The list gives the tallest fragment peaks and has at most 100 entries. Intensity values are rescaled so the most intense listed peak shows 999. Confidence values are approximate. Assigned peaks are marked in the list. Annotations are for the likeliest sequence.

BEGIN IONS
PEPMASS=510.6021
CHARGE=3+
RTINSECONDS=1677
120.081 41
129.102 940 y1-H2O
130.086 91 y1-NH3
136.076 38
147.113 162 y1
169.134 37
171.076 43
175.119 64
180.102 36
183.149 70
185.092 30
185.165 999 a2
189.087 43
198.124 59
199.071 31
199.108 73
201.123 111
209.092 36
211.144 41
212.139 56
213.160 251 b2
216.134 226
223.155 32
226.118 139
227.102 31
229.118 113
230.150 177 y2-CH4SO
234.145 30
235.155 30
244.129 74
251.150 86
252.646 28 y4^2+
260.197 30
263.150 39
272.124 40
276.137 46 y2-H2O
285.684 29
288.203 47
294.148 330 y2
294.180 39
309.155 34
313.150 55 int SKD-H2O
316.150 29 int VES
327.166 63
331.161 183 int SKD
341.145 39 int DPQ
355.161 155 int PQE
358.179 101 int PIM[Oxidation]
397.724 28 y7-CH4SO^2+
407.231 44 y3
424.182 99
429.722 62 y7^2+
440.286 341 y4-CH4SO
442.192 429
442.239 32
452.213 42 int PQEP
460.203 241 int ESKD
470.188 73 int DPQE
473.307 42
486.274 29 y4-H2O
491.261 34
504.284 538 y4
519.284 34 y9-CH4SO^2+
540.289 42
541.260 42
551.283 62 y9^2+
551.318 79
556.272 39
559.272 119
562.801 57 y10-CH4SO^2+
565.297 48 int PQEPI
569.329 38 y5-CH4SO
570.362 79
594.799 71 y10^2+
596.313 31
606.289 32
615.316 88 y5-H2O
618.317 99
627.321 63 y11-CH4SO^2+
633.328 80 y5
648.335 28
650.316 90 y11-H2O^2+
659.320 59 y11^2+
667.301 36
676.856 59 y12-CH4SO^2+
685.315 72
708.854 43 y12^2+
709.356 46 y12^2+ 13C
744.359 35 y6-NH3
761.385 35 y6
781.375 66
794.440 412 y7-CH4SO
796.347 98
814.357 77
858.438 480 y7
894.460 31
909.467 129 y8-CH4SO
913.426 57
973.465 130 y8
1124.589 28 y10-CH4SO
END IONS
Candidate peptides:
  IVESKDPQEPIM[Oxidation]K, probability 0.99
Modifications: oxidation on M12
Calculated monoisotopic mass: 1528.7807 Da
Precursor error: +2.5 ppm
Intensity explained: 67%
Backbone bonds with an ion: 12 of 12
Protein match: Delta-1-pyrroline-5-carboxylate dehydrogenase, mitochondrial (ALDH4A1, P30038)
Location: 433-445
Organism: Homo sapiens
Neutral mass: 1528.784 Da
Stretches of unproven order: none

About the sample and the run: The biological source of the sample is Homo sapiens. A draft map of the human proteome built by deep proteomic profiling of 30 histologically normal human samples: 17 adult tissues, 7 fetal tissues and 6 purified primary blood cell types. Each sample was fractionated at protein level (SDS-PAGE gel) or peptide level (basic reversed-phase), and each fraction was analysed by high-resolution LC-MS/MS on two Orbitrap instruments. The sample: clinical group: histologically normal; time: fetal; material: liver; extract: basic reversed-phase peptide fractionation; method: basic reversed-phase fractionation, LTQ Orbitrap Elite; fraction: 31. Fragmentation = HCD.